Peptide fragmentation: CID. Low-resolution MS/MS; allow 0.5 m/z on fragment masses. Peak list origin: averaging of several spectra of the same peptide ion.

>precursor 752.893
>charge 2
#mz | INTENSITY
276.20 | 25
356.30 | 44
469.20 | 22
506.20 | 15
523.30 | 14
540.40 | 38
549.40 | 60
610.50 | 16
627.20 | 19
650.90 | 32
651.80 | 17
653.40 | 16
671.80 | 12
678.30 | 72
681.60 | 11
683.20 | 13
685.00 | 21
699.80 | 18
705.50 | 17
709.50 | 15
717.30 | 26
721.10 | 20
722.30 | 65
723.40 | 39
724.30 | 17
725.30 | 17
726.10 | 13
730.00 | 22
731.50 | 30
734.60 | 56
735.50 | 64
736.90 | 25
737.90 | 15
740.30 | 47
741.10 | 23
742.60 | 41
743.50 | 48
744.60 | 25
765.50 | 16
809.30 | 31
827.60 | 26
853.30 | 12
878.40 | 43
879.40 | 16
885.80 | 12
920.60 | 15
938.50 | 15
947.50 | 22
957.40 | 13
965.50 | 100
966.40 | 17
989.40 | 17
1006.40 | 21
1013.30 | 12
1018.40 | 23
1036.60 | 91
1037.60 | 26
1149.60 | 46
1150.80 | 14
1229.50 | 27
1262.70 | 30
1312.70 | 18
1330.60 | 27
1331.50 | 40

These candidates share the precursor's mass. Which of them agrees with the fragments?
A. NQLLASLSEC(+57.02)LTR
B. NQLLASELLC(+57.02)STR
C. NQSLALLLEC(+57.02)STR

Answer: A
For the b and y ions, the match counts are 17 for A, 13 for B and 11 for C.

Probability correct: 99%
Assigned peaks: 276.20 = y(2), 356.30 = b(3), 469.20 = b(4), 523.30 = b(5)-NH3, 540.40 = b(5), 549.40 = y(4), 627.20 = b(6), 678.30 = y(5), 740.30 = b(7), 743.50 = parent-H2O²⁺, 765.50 = y(6), 827.60 = b(8), 878.40 = y(7), 879.40 = y(7) isotope, 938.50 = b(9)-H2O, 947.50 = y(8)-H2O, 965.50 = y(8), 966.40 = y(8) isotope, 1036.60 = y(9), 1037.60 = y(9) isotope, 1149.60 = y(10), 1229.50 = b(11), 1262.70 = y(11), 1312.70 = b(12)-H2O, 1330.60 = b(12)